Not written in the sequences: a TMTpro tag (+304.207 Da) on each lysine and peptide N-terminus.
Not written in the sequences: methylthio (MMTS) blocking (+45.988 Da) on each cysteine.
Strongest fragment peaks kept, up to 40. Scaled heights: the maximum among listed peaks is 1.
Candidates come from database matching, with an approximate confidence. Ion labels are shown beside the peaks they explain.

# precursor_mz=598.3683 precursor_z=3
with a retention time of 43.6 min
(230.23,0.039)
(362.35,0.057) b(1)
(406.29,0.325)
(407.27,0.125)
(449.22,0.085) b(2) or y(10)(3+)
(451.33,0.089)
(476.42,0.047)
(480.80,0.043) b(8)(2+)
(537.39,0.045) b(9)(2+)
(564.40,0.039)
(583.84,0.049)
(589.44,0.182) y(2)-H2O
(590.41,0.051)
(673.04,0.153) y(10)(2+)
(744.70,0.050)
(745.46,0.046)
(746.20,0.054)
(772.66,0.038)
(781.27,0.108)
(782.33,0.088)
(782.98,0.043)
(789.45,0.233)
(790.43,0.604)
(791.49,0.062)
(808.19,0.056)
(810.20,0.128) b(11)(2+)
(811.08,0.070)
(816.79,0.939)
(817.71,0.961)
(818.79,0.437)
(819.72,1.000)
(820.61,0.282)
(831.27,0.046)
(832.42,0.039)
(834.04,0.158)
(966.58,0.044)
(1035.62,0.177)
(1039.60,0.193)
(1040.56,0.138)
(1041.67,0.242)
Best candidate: GSPTGGAQLLKR (very likely)
Mods: only the fixed ones
Formula: C66[13C]14H139N19[15N]4O22
Calculated monoisotopic mass: 1792.0816 Da
Precursor mass error: +0.8 ppm
Share of listed intensity explained: 9%
Cleavages seen: 5 of 11
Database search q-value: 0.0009
From protein: Ribosomal RNA processing protein 1 homolog B (RRP1B, Q14684)
Position in protein: 512-523
Neutral mass: 1792.083 Da

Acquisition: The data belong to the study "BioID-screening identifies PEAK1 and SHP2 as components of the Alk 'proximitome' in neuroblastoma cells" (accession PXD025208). Sample organism: Homo sapiens. Experimental condition: strain: neuroblastoma cell line expressing inducible ALK-BirA*; material: cells; extract: streptavidin pull-down of biotinylated proteins. The sample was digested using trypsin. Instrument = Orbitrap Fusion Lumos; fragmentation = CID. The fragment scans are low resolution (about ±0.5 m/z).